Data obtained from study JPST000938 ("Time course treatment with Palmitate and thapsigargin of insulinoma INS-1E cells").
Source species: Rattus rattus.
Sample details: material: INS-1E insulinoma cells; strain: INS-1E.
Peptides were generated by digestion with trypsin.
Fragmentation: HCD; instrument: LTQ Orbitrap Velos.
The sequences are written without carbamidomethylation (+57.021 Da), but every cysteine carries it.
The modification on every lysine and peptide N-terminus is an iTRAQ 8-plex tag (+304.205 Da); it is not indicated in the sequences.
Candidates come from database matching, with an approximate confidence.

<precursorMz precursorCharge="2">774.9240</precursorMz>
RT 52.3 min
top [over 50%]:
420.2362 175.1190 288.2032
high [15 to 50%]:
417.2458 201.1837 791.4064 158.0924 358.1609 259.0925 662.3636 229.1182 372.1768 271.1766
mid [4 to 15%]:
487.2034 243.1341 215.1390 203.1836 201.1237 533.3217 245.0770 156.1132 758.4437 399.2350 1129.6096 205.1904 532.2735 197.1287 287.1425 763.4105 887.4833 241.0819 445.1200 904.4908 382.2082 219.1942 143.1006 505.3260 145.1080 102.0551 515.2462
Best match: DIEEIIDELR [near certain]
PTMs: only the fixed ones
Share of listed intensity explained: 84%
Backbone bonds with an ion: 9 of 9
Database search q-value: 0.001
Precursor neutral mass: 1547.833 Da
What each peak is:
102.0551  Imm-E
158.0924  y1-NH3
175.1190  y1
201.1237  ID-CO internal
215.1390  IE-CO internal
229.1182  ID internal
241.0819  EE-H2O internal
243.1341  IE internal
245.0770  DE internal
259.0925  EE internal
271.1766  y2-NH3
288.2032  y2
358.1609  IDE internal
372.1768  IEE internal
399.2350  y3-H2O
417.2458  y3
420.2362  b1
505.3260  a2
515.2462  y4-NH3
532.2735  y4
533.3217  b2
662.3636  b3
758.4437  y6
763.4105  a4
791.4064  b4
887.4833  y7
904.4908  b5
1129.6096  y9